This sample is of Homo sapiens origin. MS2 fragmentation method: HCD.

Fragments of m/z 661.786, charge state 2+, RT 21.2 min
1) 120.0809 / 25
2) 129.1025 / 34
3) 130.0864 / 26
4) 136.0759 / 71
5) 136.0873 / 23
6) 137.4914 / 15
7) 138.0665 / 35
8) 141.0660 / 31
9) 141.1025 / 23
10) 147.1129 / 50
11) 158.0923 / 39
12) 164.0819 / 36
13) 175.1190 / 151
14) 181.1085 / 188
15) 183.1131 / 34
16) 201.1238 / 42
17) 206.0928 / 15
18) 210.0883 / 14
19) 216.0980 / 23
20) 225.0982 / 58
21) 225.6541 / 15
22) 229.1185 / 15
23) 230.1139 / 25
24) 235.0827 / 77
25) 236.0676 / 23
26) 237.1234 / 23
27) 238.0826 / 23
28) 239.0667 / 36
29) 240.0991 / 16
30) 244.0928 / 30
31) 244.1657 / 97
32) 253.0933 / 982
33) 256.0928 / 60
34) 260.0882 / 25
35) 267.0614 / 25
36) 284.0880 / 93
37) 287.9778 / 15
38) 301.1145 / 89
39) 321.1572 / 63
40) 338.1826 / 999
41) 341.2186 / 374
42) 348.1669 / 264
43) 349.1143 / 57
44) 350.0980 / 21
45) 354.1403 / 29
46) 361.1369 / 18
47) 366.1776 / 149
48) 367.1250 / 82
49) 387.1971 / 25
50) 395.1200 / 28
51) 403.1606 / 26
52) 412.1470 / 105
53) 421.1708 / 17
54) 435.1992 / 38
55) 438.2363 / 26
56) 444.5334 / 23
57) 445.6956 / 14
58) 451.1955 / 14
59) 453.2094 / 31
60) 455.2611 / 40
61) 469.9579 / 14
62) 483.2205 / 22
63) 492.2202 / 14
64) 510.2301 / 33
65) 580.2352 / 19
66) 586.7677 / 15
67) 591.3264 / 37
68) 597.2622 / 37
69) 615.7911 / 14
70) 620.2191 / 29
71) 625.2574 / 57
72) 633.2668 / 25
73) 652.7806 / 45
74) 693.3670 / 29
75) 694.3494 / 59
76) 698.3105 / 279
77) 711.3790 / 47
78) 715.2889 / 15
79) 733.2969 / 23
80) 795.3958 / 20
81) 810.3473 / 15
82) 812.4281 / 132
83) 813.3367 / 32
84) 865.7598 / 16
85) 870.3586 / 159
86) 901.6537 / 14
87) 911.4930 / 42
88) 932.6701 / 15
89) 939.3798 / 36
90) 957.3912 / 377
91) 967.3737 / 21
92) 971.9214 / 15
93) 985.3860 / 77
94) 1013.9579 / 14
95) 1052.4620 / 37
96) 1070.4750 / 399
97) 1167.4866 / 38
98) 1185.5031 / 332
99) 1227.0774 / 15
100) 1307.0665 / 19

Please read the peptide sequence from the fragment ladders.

The neutral mass calculated from the precursor m/z 661.786 and charge 2+ is 1321.557 Da.

From the C-terminus, the y series, with water plus one proton (19.018) as its origin:
y1 175.1190: +156.1012 = R
y2 338.1826: +163.0636 = Y
y? 597.2622: +259.0796 = a gap that may be C(+57.02) + V, or M + Q (this step gives no order)
y? 698.3105: +101.0483 = T
y? 957.3912: +259.0807 = a gap that may be C(+57.02) + V, or M + Q (this step gives no order)
y? 1070.4750: +113.0838 = L/I
y? 1185.5031: +115.0281 = D
Interval from the last y ion to the full peptide (MH+): 137.06 = H

b series, read from the N-terminus, starting from a proton (1.007):
b2 253.0933: +252.0860 = a gap that may be D + H (this step gives no order)
b3 366.1776: +113.0843 = L/I
b4 453.2094: +87.0318 = S
b5 510.2301: +57.0207 = G
b6 625.2574: +115.0273 = D
b8 813.3367: +188.0793 = a gap that may be G + M, or S + T (this step gives no order)
b9 870.3586: +57.0219 = G
b10 985.3860: +115.0274 = D
Remainder from the last b ion to MH+ minus water: 319.17 = a gap that may be R + Y (this step gives no order)

The complement of y 597.2622 lies 87.03 from b 813.3367: S

The match is the peptide HDISGDTSGDYR. Its calculated mass is 1321.553 Da. The mass differences alone cannot distinguish L from I.

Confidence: 99%
Ion assignments:
- 175.1190: y1
- 338.1826: y2
- 597.2622: y5
- 698.3105: y6
- 957.3912: y9
- 1070.4750: y10
- 1185.5031: y11
- 253.0933: b2
- 366.1776: b3
- 453.2094: b4
- 510.2301: b5
- 625.2574: b6
- 813.3367: b8
- 870.3586: b9
- 985.3860: b10
- 158.0923: y1-NH3
- 321.1572: y2-NH3
- 580.2352: y5-NH3
- 939.3798: y9-H2O
- 1052.4620: y10-H2O
- 1167.4866: y11-H2O
- 235.0827: b2-H2O
- 348.1669: b3-H2O
- 435.1992: b4-H2O
- 492.2202: b5-H2O
- 967.3737: b10-H2O
- 225.0982: a2
- 652.7806: p-H2O^2+
- 183.1131: int(IS-H2O)
- 201.1238: int(IS)
- 229.1185: int(DI)
- 260.0882: int(SGD)
- 361.1369: int(SGDT)
- 136.0759: imm. Y